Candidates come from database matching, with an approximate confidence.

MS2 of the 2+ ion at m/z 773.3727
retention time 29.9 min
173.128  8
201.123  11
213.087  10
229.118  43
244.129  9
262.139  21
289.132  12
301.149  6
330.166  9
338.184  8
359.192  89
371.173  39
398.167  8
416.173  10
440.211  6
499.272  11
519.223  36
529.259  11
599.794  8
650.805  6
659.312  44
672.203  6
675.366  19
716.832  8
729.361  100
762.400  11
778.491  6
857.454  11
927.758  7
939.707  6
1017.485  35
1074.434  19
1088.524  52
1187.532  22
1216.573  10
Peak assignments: y6+ (729.361) | y3+ (359.192) | y9+ (1088.524) | y11++ (659.312) | b2+ (229.118) | internal-PLC[Carbamidomethyl] (371.173) | y4+ (519.223) | y8+ (1017.485) | y2+ (262.139) | internal-C[Carbamidomethyl]K (289.132) | internal-C[Carbamidomethyl]KPL (499.272) | a2+ (201.123) | b5+ (529.259) | y7+ (857.454) | y10+ (1216.573) | internal-PD (213.087) | y2-H2O+ (244.129) | b3+ (330.166) | y12++ (716.832) | y10-H2O++ (599.794) | b4-H2O+ (440.211) | y11-NH3++ (650.805) | internal-TQA (301.149)
Putative IDs:
#1 IDTQAC[Carbamidomethyl]KPLC[Carbamidomethyl]PDK - 99%
PTMs: carbamidomethylation on C6 and carbamidomethylation on C10 | Share of listed intensity explained: 82% | Stretches of unproven order: P8-L9, D12-K13

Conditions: Species of origin: Salmo salar. The sample: material: blood plasma. Digest: trypsin. MS used: Q Exactive.